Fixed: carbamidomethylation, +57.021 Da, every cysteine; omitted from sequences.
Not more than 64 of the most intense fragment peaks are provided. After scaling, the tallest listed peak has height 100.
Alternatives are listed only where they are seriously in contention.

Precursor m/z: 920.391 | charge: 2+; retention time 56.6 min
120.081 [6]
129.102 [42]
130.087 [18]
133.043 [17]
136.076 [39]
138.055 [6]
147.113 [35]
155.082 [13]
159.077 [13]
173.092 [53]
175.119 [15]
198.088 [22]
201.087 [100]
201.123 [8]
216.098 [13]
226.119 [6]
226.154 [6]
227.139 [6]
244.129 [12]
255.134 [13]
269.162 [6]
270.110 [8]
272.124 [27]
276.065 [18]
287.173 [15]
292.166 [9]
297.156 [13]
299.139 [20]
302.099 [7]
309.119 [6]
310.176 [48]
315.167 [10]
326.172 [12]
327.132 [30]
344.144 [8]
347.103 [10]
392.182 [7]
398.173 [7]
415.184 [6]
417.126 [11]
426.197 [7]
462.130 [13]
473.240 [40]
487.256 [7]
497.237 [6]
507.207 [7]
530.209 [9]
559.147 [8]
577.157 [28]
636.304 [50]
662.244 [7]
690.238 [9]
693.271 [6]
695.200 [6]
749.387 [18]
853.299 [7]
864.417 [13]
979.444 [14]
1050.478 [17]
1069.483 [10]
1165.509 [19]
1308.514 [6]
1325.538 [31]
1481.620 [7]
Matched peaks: y1 at 147.11, y2 at 310.18, y3 at 473.24, y4 at 636.30, y5 at 749.39, y6 at 864.42, y7 at 979.44, y8 at 1050.48, y9 at 1165.51, y10 at 1325.54, y12 at 1481.62, b2 at 201.09, b3 at 272.12, y1-H2O at 129.10, y1-NH3 at 130.09, y2-H2O at 292.17, y10-NH3 at 1308.51, b6-H2O at 497.24, a2 at 173.09, a3 at 244.13, int AS at 159.08, int ASG-H2O at 198.09, int ASG at 216.10, int CD at 276.07, int YY-CO at 299.14, int DAD at 302.10, int ASGV at 315.17, int YY at 327.13, int DDI at 344.14, int CDA at 347.10, int DIY at 392.18, int ADDI at 415.18, int DADD at 417.13, int CDAD at 462.13, int DDIY at 507.21, imm. C(cam) at 133.04, imm. Y at 136.08
Possible peptides: {"AEASGVCDADDIYYYK": "99%"}
PTMs: only the fixed ones
Formula: C80H114N18O30S
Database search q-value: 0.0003
Neutral mass: 1838.767 Da

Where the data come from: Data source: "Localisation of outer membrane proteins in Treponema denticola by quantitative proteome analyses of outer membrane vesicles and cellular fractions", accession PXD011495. Sample source (organism): Treponema denticola ATCC 35405. Conditions of this sample: strain: ATCC 35405. Digestion: trypsin. MS/MS on Q Exactive, fragmentation by HCD.